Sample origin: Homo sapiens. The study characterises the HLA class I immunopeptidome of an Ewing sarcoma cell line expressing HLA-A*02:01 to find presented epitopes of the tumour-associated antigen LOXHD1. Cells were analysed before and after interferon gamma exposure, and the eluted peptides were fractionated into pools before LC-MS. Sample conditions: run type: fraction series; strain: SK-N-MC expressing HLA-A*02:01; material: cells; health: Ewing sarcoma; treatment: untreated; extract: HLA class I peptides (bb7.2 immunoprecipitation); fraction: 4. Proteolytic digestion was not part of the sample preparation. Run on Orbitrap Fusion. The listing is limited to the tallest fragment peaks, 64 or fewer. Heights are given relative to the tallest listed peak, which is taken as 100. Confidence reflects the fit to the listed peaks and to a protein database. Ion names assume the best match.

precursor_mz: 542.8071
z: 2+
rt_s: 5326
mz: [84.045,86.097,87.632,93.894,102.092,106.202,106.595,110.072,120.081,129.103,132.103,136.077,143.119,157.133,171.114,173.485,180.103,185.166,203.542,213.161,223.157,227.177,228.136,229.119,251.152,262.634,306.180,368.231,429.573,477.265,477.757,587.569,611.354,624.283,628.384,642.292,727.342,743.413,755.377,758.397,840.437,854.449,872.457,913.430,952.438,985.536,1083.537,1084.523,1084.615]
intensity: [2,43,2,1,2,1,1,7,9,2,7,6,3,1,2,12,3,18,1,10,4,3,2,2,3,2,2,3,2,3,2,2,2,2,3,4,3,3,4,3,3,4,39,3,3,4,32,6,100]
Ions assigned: y3 368.231, y5 628.384, y6 743.413, y7 872.457, y8 985.536, b2 213.161, b7 854.449, a2 185.166, precursor 1084.615, E-H2O immonium 84.045, L/I immonium 86.097, H immonium 110.072, F immonium 120.081
Possible identities: {"VIEDFIHIV": "very high, 99%"}
Modified residues: none | Formula: C52H81N11O14 | Theoretical neutral mass: 1083.5964 Da | Precursor error: +2.9 ppm | Share of listed intensity explained: 64% | Cleavages seen: 6 of 8 | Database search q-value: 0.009 | Species: Homo sapiens | Neutral mass: 1083.600 Da | Residues the ladder does not order: F5-I6, I8-V9